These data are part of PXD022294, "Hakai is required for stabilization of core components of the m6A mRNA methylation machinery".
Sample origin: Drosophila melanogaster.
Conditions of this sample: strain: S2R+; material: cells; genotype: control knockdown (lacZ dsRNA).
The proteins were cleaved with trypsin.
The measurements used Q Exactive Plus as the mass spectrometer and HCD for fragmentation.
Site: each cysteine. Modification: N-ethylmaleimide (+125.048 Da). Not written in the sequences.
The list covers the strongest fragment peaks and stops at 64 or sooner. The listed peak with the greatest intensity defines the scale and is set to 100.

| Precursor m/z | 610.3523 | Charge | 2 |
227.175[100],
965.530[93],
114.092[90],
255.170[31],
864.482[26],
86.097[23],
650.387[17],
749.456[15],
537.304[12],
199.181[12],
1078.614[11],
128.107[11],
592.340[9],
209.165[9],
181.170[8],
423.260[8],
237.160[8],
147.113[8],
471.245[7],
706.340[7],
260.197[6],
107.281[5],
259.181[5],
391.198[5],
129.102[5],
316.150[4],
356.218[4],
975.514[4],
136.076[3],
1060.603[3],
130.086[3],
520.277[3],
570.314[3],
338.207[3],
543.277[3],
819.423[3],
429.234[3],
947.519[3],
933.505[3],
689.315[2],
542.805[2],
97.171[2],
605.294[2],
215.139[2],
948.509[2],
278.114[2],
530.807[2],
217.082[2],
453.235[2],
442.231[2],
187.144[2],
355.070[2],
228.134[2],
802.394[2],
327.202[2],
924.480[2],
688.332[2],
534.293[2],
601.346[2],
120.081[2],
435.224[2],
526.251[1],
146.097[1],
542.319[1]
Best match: (ac)-VLTDVLNYLK [more likely than not]
Precursor neutral mass: 1218.690 Da
What each peak is: y1 = 147.11, y2 = 260.20, y3 = 423.26, y4 = 537.30, y5 = 650.39, y6 = 749.46, y7 = 864.48, y8 = 965.53, y9 = 1078.61, b2 = 255.17, b3 = 356.22, b4 = 471.25, b5 = 570.31, y1-H2O = 129.10, y1-NH3 = 130.09, y4-NH3 = 520.28, y8-H2O = 947.52, y8-NH3 = 948.51, y9-H2O = 1060.60, y9-H2O^2 = 530.81, b2-H2O = 237.16, b3-H2O = 338.21, b4-H2O = 453.24, a1 = 114.09, a2 = 227.18, a5 = 542.32, parent-H2O^2 = 601.35, internal LT-CO = 187.14, internal LT = 215.14, internal TD = 217.08, internal LN = 228.13, internal NY = 278.11, internal TDV = 316.15, internal VLN = 327.20, internal LNY = 391.20, internal LTDV = 429.23, internal DVLN = 442.23, immonium L/I = 86.10, immonium Y = 136.08